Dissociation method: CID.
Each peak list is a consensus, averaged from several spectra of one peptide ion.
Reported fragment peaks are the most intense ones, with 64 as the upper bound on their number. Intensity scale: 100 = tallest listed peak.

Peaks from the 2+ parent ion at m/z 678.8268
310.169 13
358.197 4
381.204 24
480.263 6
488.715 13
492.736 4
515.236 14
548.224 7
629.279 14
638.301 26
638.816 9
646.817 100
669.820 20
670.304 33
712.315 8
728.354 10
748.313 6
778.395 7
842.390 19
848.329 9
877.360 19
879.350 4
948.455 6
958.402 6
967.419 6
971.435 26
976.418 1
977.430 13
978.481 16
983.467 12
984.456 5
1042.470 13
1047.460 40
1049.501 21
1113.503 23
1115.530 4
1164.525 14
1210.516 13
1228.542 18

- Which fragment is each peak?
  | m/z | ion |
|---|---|
| 310.169 | y2 +YK |
| 381.204 | y3 +A |
| 480.263 | y4 +V |
| 728.354 | y6 +TM[+15.9949] |
| 842.390 | y7 +N |
| 971.435 | y8 +E |
| 1042.470 | y9 +A |
| 1113.503 | y10 +A |
| 1228.542 | y11 +D |
| 515.236 | b5 |
| 629.279 | b6 +N |
| 877.360 | b8 +TM[+15.9949] |
| 976.418 | b9 +V |
| 488.715 | b9++ |
| 1047.460 | b10 +A |
| 1210.516 | b11 +Y |
| 778.395 | y7-CH4SO |
| 978.481 | y9-CH4SO |
| 1049.501 | y10-CH4SO |
| 1164.525 | y11-CH4SO |
| 712.315 | b7-H2O |
| 958.402 | b9-H2O |
| 983.467 | b10-CH4SO |
| 646.817 | parent-CH4SO++ |
| 669.820 | parent-H2O++ |
| 670.304 | parent-NH3++ |
| 984.456 | b10-CH4SO M+1 |

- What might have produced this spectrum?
  KDAAENTM[+15.9949]VAYK 99%